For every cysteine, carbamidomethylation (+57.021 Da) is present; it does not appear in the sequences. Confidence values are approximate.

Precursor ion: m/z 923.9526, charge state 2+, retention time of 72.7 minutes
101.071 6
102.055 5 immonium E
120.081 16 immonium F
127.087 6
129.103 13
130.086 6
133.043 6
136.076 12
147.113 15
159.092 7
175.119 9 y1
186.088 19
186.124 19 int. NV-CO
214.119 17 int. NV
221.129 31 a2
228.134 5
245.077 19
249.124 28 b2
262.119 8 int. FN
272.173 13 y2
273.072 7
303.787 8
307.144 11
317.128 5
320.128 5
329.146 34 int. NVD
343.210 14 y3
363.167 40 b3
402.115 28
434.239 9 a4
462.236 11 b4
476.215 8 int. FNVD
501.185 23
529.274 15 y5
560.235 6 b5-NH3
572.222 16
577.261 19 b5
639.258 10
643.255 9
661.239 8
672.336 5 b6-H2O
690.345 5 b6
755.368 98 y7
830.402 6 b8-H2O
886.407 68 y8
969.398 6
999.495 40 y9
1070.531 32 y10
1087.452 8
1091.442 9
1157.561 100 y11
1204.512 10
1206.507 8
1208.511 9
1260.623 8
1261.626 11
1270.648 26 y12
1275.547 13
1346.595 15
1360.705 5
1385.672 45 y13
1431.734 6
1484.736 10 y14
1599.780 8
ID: TFNVDISALMPEGEAPR
ID confidence: firm, 99%
Elemental formula: C80H127N21O27S
Calculated mass: 1845.8931 Da
Error: -1.3 ppm
Intensity explained: 67%
Backbone bonds with an ion: 13 of 16
Protein match: Titin-like isoform X3 (LOC116288075, A0A6P8HDK5)
Precursor neutral mass: 1845.891 Da
Residues whose order the peaks leave open: T1-F2, P11-E12, G13-E14

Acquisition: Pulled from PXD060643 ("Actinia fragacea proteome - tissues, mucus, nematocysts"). Biological source: Actinia fragacea. Sample conditions: extract: SDT buffer protein extract, trypsin digest. Protein digestion was performed with trypsin. The measurements used Q Exactive HF as the mass spectrometer and HCD for fragmentation.